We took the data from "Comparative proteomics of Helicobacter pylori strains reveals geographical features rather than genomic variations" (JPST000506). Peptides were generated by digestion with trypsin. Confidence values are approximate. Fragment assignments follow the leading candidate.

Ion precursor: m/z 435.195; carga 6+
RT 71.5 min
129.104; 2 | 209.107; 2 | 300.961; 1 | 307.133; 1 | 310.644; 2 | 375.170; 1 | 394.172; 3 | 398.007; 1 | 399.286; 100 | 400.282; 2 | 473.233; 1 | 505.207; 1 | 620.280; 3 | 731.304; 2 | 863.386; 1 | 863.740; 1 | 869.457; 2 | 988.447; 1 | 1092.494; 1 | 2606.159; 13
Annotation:
- y3 +SC(+57.02)K, 394.172
- y5 +PE, 620.280
- y5(2+), 310.644
- y9, 1092.494
- b3 +MKD, 375.170
- y4-H2O, 505.207
- y6-H2O, 731.304
- y8-NH3, 988.447
Candidate peptides:
1. MKDEHNQEHDHLSQKEPESC(+57.02)K (60%)